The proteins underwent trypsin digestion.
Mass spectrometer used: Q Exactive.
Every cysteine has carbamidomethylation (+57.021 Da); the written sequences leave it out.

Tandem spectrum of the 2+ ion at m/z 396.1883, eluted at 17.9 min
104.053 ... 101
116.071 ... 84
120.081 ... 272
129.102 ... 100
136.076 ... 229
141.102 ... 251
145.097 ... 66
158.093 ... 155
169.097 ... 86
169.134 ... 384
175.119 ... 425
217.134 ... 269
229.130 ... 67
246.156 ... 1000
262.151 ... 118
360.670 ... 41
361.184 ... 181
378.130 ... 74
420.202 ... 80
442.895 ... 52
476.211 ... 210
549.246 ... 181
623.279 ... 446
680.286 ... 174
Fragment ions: [(175.119, "y1"), (246.156, "y2"), (361.184, "y3"), (476.211, "y4"), (623.279, "y5"), (360.670, "y6²⁺"), (169.097, "b2"), (158.093, "y1-NH3"), (229.130, "y2-NH3"), (141.102, "a2"), (378.130, "FDD internal"), (120.081, "imm. F")]
Peptide matches:
- APFDDAR: confident
Mods: none
Molecular formula: C34H50N10O12
Precursor error: +1.4 ppm
Share of listed intensity explained: 64%
Backbone bonds with an ion: 6 of 6
Measured neutral mass: 790.362 Da
Residues whose order the peaks leave open: none